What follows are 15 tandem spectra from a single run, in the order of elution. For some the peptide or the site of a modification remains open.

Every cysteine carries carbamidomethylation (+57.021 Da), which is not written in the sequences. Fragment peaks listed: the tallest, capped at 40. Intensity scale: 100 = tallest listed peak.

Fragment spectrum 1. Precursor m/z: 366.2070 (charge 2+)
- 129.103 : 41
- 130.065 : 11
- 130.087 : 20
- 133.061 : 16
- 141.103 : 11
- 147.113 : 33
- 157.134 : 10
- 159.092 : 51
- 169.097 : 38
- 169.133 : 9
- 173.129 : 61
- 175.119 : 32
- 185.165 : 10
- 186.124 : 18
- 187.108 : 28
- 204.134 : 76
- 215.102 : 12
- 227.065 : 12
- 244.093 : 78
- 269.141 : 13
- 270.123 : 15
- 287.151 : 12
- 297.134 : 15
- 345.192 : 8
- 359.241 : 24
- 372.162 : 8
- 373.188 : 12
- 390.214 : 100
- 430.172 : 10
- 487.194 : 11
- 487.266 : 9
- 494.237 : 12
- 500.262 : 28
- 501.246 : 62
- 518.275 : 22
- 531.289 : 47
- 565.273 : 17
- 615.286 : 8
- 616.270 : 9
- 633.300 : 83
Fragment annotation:
- 175.119: y1+ +R
- 359.241: y3+ +LA
- 531.289: y5+ +GD
- 173.129: a2+
Rank 1: TVGDLAR (confidence 0.45)

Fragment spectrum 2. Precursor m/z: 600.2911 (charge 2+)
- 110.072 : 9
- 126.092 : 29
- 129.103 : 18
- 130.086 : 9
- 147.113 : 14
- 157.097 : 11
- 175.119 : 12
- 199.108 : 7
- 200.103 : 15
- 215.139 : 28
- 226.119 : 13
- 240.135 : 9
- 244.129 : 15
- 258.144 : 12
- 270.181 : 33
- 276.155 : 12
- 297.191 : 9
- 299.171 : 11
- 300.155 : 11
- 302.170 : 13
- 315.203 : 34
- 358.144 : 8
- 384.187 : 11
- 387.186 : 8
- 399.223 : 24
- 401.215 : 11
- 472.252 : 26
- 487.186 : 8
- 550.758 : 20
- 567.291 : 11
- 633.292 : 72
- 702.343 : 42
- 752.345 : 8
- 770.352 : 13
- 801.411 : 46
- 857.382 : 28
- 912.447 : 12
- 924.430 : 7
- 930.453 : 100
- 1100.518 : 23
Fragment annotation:
- 147.113: y1+ +K
- 276.155: y2+ +E
- 633.292: y5+ +PME
- 770.352: y6+ +H
- 857.382: y7+ +S
- 1100.518: y10+ +GSV
- 550.758: y10++
- 157.097: b2+ +VG
- 244.129: b3+ +S
- 567.291: b6+ +VSH
- 924.430: b9+ +PME
- 130.086: y1-NH3+
- 258.144: y2-H2O+
- 387.186: y3-H2O+
- 752.345: y6-H2O+
- 226.119: b3-H2O+
- 129.103: a2+
- 358.144: PME internal
- 487.186: PMEE internal
- 110.072: H immonium
Rank 1: VGSVSHPMEEK (confidence 0.99)
Theoretical neutral mass: 1198.5652 Da
Bond coverage: 8 of 10

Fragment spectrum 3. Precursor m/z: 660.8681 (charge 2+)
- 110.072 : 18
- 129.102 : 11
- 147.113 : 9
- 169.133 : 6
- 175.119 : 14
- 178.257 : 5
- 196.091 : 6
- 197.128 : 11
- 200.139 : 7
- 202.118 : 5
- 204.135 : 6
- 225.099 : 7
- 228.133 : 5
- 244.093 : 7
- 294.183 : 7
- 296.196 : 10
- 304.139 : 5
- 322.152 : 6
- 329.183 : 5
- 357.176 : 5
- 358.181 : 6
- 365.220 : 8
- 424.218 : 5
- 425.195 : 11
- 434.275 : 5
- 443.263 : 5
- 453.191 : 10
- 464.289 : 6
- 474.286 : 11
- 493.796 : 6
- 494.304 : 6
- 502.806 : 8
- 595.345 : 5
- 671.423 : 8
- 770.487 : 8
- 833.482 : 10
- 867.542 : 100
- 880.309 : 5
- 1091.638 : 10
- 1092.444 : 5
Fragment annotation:
- 175.119: y1+ +R
- 671.423: y6+
- 770.487: y7+ +V
- 867.542: y8+ +P
- 434.275: y8++
- 502.806: y9++ +H
- 1091.638: y10+ +S
- 453.191: b4+
- 425.195: a4+
- 169.133: PV-CO internal
- 197.128: PV internal
- 225.099: SH internal
- 304.139: PSH-H2O internal
- 322.152: PSH internal
- 110.072: H immonium
Rank 1: MPSHPVAQALIR picked at isotope +1 (confidence 0.99)
Theoretical neutral mass: 1318.7180 Da
Bond coverage: 6 of 11

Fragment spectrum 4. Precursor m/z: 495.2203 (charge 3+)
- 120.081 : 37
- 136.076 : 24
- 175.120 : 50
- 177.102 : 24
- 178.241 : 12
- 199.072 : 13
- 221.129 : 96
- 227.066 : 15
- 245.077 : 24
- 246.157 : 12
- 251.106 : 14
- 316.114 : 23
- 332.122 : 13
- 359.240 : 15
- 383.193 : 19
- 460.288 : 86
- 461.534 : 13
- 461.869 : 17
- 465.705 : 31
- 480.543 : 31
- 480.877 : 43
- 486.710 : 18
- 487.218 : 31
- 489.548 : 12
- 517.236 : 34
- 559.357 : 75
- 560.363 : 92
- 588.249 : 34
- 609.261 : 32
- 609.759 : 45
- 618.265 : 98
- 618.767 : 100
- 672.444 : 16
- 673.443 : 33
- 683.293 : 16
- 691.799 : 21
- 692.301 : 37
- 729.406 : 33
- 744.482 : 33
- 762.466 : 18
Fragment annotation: none
Rank 1: unknown

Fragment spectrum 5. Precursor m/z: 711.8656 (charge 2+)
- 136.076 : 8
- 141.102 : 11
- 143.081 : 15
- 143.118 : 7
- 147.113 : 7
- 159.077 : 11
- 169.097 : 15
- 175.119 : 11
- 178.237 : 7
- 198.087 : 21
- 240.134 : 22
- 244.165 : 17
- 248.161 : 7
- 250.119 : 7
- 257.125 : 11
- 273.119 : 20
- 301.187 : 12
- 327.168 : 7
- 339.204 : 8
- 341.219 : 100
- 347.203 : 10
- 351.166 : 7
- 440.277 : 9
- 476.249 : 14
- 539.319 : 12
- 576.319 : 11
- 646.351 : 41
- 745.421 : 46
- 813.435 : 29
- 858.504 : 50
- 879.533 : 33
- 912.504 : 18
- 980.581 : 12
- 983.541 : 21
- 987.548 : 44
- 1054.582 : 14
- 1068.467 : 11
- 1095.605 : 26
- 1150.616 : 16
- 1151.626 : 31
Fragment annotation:
- 175.119: y1+ +R
- 347.203: y3+ +TA
- 476.249: y4+ +E
- 646.351: y5+ +K(+42.01)
- 745.421: y6+ +V
- 858.504: y7+ +L
- 987.548: y8+ +E
- 1150.616: y9+ +Y
- 159.077: b2+ +TG
- 273.119: b3+ +N
- 136.076: Y immonium
- 143.118: K(ac) immonium
Rank 1: TGNYELVK(+42.01)ETAR (confidence 0.90)
Theoretical neutral mass: 1421.7151 Da
Bond coverage: 9 of 11
Taxon: Moorella thermoacetica

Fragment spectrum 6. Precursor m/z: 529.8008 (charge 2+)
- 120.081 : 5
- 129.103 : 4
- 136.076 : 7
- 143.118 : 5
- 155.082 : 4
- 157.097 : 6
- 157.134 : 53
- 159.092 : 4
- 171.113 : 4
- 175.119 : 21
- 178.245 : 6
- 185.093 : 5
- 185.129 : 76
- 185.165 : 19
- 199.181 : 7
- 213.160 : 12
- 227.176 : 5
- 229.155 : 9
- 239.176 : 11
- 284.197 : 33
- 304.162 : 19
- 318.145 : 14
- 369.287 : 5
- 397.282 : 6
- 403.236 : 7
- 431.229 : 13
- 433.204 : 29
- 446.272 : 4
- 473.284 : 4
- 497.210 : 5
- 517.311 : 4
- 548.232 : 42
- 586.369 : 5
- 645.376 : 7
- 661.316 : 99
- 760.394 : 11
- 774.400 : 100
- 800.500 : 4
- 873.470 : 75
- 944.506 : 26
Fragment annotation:
- 175.119: y1+ +R
- 304.162: y2+ +E
- 433.204: y3+ +E
- 548.232: y4+ +D
- 661.316: y5+ +L
- 774.400: y6+ +L
- 873.470: y7+ +V
- 944.506: y8+ +A
- 185.129: b2+ +LA
- 284.197: b3+ +V
- 397.282: b4+ +L
- 157.134: a2+
- 369.287: a4+
- 143.118: AV-CO internal
- 171.113: AV internal
- 185.165: VL-CO internal
- 199.181: LL-CO internal
- 213.160: VL internal
- 227.176: LL internal
Rank 1: LAVLLDEER picked at isotope +1 (confidence 0.99)
Theoretical neutral mass: 1056.5815 Da
Bond coverage: 8 of 8

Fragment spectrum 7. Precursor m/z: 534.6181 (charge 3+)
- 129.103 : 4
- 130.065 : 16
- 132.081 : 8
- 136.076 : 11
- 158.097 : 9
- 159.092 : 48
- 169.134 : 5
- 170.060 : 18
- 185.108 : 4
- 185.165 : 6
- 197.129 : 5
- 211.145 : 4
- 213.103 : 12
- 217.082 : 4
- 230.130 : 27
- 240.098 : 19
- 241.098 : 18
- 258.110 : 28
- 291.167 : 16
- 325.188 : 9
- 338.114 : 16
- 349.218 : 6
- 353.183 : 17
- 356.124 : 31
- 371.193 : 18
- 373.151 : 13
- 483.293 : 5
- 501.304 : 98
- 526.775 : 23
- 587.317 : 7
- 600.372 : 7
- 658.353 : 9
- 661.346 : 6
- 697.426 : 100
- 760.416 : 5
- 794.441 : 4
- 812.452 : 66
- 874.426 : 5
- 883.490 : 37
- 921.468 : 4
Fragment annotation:
- 587.317: y5+
- 658.353: y6+ +A
- 874.426: y8+ +SE
- 129.103: y1-H2O+
- 185.165: a2+
Rank 1: IVINMGVSEATQNPK picked at isotope +1 (confidence 0.60)

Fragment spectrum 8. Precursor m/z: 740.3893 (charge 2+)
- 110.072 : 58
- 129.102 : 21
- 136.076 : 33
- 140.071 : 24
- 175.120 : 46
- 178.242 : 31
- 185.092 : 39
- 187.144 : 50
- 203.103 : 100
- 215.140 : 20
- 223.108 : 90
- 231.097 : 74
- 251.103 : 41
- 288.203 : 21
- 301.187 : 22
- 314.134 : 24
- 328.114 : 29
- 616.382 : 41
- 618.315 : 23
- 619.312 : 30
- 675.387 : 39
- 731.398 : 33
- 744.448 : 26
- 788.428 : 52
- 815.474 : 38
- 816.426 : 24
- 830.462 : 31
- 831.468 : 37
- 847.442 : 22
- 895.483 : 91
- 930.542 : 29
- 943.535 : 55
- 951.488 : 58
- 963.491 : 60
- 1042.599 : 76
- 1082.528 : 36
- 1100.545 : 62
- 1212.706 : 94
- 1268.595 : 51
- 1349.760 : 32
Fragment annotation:
- 618.315: y6+
- 731.398: y7+ +L
- 830.462: y8+ +V
- 251.103: b2+ +SY
- 129.102: y1-H2O+
- 223.108: a2+
- 136.076: Y immonium
Rank 1: SYATQVVLLDDAGK (confidence 0.80)

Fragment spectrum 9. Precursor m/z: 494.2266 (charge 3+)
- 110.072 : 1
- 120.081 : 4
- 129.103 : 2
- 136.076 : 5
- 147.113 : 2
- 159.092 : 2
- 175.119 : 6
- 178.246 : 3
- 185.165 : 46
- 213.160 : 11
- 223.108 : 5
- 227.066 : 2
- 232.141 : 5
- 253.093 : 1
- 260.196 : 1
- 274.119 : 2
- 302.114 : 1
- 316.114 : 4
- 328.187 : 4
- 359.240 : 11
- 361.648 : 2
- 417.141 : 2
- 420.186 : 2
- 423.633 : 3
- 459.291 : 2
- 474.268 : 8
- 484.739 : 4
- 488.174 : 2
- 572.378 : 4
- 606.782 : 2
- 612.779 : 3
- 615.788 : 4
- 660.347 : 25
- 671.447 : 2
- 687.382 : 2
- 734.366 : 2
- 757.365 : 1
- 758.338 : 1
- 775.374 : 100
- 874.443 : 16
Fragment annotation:
- 147.113: y1+ +K
- 260.196: y2+ +I
- 615.788: y11++
- 129.103: y1-H2O+
- 606.782: y11-H2O++
- 223.108: a2+
- 136.076: Y immonium
Rank 1: SYGVGNDDVYLIK with a calcium ion in place of two protons (+37.947 Da) (unlocalised) (confidence 0.40)

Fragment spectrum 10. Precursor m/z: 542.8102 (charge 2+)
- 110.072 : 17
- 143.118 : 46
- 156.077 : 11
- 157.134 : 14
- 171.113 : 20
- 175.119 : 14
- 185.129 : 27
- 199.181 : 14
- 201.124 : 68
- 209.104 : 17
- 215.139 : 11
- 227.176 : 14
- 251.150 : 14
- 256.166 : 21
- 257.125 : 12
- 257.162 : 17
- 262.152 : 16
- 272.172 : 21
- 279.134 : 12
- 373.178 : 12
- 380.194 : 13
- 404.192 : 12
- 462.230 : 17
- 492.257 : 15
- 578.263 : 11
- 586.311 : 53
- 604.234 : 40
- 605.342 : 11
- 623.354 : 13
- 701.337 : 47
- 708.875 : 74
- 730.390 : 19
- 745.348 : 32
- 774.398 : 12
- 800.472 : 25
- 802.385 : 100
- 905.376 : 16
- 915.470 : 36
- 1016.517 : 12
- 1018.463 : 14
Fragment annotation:
- 156.077: y1+ +H
- 257.125: y2+ +T
- 404.192: y3+ +F
- 730.390: y7+
- 185.129: b2+ +LA
- 256.166: b3+ +A
- 157.134: a2+
- 110.072: H immonium
Rank 1: LAAVAAAIFTH (confidence 0.85)
Theoretical neutral mass: 1083.6077 Da
Bond coverage: 6 of 10
Taxon: Moorella thermoacetica

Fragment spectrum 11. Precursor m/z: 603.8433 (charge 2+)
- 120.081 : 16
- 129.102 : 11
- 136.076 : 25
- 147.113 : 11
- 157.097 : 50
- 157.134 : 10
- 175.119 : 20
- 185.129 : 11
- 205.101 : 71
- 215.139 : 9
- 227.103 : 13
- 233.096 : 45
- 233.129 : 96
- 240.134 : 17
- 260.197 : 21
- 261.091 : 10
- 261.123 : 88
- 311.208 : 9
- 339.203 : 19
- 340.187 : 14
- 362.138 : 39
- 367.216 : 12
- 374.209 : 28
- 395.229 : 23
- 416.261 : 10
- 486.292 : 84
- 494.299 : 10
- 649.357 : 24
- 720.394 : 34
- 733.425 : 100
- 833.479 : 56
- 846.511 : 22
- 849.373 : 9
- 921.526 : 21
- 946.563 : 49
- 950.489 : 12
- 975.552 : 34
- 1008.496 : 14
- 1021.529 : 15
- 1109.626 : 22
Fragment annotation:
- 147.113: y1+ +K
- 260.197: y2+ +L
- 486.292: y4+ +PE
- 649.357: y5+ +Y
- 720.394: y6+ +A
- 833.479: y7+ +L
- 946.563: y8+ +I
- 1109.626: y9+ +Y
- 261.123: b2+ +PY
- 374.209: b3+ +I
- 129.102: y1-H2O+
- 233.129: a2+
- 157.134: LA-CO internal
- 185.129: LA internal
- 227.103: PE internal
- 340.187: PEL internal
- 136.076: Y immonium
Rank 1: PYILAYPELK (confidence 0.99)
Theoretical neutral mass: 1205.6696 Da
Bond coverage: 8 of 9

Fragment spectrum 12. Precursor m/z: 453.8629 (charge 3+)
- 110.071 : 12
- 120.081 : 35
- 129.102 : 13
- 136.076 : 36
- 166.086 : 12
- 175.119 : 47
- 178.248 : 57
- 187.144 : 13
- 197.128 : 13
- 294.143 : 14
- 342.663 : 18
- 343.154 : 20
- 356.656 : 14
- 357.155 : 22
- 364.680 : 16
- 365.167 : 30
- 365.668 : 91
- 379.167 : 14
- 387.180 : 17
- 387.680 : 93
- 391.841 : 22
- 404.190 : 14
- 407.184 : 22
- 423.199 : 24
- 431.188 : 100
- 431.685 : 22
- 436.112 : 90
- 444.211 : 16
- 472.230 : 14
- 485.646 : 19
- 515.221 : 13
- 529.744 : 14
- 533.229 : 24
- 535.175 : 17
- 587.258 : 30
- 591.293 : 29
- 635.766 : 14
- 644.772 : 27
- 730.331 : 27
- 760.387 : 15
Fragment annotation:
- 175.119: y1+ +R
- 472.230: y7++
- 529.744: y8++ +D
- 587.258: y9++ +D
- 391.841: y9+++
- 644.772: y10++ +D
- 635.766: y10-H2O++
- 120.081: F immonium
Rank 1: ADDDEFLEIVR with a calcium ion in place of two protons (+37.947 Da); the site is not settled (confidence 0.90)

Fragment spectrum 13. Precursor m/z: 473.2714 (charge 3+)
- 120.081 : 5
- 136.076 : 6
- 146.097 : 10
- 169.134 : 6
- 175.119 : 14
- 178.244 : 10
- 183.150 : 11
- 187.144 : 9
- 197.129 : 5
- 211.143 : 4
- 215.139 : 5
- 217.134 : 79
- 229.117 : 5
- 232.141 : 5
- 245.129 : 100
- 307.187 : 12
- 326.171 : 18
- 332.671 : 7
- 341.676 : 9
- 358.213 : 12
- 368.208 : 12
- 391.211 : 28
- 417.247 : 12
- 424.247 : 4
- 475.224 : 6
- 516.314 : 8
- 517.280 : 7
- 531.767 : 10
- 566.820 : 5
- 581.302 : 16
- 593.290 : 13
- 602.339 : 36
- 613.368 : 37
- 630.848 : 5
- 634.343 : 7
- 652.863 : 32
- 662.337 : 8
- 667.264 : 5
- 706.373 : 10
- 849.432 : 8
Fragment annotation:
- 175.119: y1+ +R
- 417.247: y3+ +LE
- 516.314: y4+ +V
- 613.368: y5+ +P
- 307.187: y5++
- 566.820: y10++
- 602.339: y11++ +A
- 652.863: y12++ +T
- 215.139: b2+ +IT
- 593.290: b6+
- 706.373: b7+ +L
- 197.129: b2-H2O+
- 187.144: a2+
Rank 1: ITAVADLVPVLER with a sodium ion in place of a proton (+21.982 Da) (unlocalised) (confidence 0.90)

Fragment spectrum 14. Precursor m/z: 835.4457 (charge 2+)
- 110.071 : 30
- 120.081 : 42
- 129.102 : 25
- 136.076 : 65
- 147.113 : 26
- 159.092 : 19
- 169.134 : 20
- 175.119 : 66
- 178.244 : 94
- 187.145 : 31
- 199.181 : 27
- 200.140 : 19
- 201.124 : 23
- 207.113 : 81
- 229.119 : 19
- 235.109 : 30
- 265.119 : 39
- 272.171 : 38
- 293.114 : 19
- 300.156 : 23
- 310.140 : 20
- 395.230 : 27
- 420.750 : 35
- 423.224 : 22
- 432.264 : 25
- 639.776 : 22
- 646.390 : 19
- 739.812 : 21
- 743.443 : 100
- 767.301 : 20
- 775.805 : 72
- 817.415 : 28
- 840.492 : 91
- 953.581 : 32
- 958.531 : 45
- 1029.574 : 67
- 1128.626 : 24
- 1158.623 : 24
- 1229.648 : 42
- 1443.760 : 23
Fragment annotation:
- 147.113: y1+ +K
- 432.264: y3+ +WV
- 1158.623: y9+
- 1229.648: y10+ +A
- 1443.760: y12+ +TI
- 129.102: y1-H2O+
- 310.140: b3-H2O+
- 423.224: b4-H2O+
- 300.156: a3+
- 159.092: W immonium
Rank 1: EPTIADLQQEIWVK (confidence 0.85)
Theoretical neutral mass: 1668.8723 Da
Bond coverage: 5 of 13

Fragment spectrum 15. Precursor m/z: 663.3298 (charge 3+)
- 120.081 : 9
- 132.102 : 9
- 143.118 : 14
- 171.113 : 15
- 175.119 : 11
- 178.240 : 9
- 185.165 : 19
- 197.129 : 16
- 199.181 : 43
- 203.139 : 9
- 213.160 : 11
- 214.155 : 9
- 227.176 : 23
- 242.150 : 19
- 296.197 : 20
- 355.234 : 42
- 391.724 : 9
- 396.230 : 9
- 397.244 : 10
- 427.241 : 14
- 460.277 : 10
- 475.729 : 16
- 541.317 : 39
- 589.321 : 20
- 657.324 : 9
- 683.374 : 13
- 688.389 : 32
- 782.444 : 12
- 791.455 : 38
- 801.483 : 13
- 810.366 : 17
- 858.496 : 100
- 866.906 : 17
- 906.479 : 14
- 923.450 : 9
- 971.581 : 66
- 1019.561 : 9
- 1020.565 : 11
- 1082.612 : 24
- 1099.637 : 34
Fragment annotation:
- 175.119: y1+ +R
- 810.366: y14++
- 866.906: y15++ +L
- 923.450: y16++ +I
- 657.324: precursor-H2O+++
Rank 1: AAILSELVDYQEGSIVSR with a potassium ion in place of a proton (+37.956 Da); the site is not settled (confidence 0.40)

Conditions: The material is from Moorella thermoacetica ATCC 39073. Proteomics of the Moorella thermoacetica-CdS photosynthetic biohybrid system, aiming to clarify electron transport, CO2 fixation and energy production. Sample conditions: strain: ATCC 39073. Cleavage enzyme: trypsin. Spectra from Orbitrap Fusion Lumos, fragmentation method HCD.